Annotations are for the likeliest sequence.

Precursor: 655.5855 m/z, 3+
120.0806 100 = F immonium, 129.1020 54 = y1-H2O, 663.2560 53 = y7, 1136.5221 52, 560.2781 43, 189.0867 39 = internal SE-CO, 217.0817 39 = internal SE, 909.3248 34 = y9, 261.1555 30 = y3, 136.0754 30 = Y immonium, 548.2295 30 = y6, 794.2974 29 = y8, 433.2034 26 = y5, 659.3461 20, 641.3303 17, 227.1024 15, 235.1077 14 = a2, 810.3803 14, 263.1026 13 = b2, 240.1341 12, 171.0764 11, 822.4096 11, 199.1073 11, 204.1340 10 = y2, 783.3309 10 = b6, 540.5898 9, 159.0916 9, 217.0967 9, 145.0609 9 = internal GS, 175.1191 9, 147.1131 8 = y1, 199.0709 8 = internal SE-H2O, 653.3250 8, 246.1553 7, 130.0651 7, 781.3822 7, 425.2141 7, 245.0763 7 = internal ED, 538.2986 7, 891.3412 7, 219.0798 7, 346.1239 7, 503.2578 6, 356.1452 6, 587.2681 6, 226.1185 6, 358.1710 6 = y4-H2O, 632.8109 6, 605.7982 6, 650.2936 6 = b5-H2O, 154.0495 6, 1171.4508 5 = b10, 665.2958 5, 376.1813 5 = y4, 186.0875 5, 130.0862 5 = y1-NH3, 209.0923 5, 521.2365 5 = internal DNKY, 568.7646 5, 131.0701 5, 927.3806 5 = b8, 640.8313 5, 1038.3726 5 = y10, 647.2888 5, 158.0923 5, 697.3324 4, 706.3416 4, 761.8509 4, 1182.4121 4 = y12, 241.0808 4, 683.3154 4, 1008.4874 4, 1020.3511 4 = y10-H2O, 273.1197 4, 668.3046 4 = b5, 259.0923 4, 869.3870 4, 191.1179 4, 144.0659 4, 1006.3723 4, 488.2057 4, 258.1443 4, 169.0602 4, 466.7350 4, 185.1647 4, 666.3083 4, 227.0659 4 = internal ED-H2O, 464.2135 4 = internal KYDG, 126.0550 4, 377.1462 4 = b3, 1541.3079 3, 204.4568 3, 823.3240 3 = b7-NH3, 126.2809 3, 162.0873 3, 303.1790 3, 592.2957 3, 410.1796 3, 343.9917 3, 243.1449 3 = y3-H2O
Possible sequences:
1) FDNKYDGSEDMDDGDGGK: 0.99
PTMs: none
Calculated mass: 1963.7378 Da
Precursor mass error: -1.6 ppm
Matched intensity: 56%
Backbone bonds with an ion: 14 of 17
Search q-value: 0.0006
Source protein: Bms1-type G domain-containing protein (AXG93_3265s1030, A0A176VMA5)
Protein positions: 848-865
Species: Marchantia polymorpha
Neutral mass: 1963.735 Da
Residues the ladder does not order: F1-D2, K4-Y5, G7-S8

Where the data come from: The sample was prepared from Marchantia polymorpha. The enzyme used for digestion was trypsin. Instrument: Orbitrap Exploris 480 (fragmentation by HCD).